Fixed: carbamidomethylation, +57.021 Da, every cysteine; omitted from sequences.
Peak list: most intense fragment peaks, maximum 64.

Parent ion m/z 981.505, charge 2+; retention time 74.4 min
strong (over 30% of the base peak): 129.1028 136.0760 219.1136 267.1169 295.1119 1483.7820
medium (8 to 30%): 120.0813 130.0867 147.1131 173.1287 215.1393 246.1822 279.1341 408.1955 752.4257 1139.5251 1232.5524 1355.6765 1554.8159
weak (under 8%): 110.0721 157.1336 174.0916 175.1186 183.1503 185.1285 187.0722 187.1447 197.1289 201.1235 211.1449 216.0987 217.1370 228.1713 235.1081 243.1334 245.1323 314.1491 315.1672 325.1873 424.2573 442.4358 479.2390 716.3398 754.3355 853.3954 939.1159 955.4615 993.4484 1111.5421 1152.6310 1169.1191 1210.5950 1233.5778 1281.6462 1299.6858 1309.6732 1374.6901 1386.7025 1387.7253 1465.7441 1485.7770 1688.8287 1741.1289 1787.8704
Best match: no confident match

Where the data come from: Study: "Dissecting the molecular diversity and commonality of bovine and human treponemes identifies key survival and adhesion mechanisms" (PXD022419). Conditions of this sample: material: cell pellet. The protein sample was treated with trypsin for digestion. Acquired on Q Exactive.